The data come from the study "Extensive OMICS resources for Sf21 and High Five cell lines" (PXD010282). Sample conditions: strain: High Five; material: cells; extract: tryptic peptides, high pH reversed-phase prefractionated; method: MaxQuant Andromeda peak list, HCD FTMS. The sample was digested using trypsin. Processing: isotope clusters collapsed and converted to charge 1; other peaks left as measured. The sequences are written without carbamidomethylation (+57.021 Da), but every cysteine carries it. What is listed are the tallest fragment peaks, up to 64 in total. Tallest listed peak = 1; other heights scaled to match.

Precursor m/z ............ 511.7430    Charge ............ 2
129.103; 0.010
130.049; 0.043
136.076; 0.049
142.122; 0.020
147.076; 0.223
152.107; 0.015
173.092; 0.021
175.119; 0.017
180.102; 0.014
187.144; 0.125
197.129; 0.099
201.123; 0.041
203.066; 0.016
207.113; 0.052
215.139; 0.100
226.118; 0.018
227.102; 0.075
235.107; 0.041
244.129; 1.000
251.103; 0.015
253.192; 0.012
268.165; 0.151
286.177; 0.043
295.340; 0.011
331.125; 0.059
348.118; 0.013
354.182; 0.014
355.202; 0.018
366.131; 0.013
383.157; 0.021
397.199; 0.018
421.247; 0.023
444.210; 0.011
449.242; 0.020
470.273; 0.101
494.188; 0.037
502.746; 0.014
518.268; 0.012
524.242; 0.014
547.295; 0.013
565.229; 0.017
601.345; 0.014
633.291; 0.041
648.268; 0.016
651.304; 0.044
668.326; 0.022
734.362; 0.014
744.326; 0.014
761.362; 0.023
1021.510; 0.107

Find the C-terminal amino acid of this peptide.
It is glutamine (Q).

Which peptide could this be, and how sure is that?
LTAYSDQPQ
How sure: 99%

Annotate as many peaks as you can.
ion	m/z
y1	147.076
y2	244.129
b2	215.139
b3	286.177
b4	449.242
b6	651.304
y1-NH3	130.049
y2-H2O	226.118
y2-NH3	227.102
b2-H2O	197.129
b3-H2O	268.165
b5-H2O	518.268
b6-H2O	633.291
a2	187.144
a4	421.247
prec-H2O²⁺	502.746
internal TA	173.092
internal SD	203.066
internal AY-CO	207.113
internal AY	235.107
internal YS	251.103
internal SDQ	331.125
internal YSD-H2O	348.118
internal YSD	366.131
internal YSDQ	494.188
immonium Y	136.076

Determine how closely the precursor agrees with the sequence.
-0.2 ppm, based on a calculated m/z of 511.7431.

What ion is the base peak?
That peak, m/z 244.129, is y2: the last 2 residues (PQ), charge 1+.